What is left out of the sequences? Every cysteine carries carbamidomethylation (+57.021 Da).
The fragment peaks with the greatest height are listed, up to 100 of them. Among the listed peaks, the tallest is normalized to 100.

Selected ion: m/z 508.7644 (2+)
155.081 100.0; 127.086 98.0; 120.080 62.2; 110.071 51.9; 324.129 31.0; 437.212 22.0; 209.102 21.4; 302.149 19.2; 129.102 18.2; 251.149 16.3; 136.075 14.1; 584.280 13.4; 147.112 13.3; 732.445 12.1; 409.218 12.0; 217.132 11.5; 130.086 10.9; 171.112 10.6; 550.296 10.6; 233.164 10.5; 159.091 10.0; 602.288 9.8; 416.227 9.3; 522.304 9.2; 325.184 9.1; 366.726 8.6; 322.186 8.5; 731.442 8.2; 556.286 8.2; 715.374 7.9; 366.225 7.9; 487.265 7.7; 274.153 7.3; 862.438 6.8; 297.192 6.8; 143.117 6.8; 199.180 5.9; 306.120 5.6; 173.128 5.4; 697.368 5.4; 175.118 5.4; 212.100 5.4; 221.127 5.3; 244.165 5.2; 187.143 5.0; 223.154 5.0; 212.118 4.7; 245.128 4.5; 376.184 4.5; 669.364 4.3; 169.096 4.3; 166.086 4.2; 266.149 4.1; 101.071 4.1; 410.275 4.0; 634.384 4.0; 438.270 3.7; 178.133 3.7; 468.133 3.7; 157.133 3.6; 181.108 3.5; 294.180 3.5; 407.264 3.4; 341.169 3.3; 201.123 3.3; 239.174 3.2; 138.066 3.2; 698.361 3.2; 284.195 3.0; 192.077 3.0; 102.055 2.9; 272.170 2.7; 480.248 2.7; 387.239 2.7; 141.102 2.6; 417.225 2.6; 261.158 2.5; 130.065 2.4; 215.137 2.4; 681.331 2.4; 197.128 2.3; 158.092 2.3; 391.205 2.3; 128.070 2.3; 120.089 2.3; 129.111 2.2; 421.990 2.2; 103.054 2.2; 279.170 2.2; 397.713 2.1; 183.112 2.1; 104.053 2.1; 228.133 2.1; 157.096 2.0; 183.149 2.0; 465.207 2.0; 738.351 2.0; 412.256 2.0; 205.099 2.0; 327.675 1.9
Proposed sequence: GPFIDAHLF
How sure: almost certain, 99%
Modifications: none | Monoisotopic mass: 1015.5127 Da | Mass error: +1.5 ppm | Explained intensity: 60% | Order taken from the database: none
Labelled peaks:
110.071	Imm-H
120.080	Imm-F
127.086	a2
155.081	b2
166.086	y1
181.108	internal AH-CO
209.102	internal AH
217.132	internal PF-CO
223.154	internal HL-CO
245.128	internal PF
251.149	internal HL
261.158	y2-H2O
274.153	a3
279.170	y2
302.149	b3
322.186	internal AHL
324.129	internal DAH
376.184	internal FID
416.227	y3
437.212	internal IDAH
480.248	y8^2
487.265	y4
584.280	y5-H2O
602.288	y5
681.331	internal PFIDAH
697.368	y6-H2O
715.374	y6
738.351	b7
862.438	y7

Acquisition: The proteins had been digested by trypsin. Tandem mass spectra were obtained on Q Exactive by means of HCD fragmentation.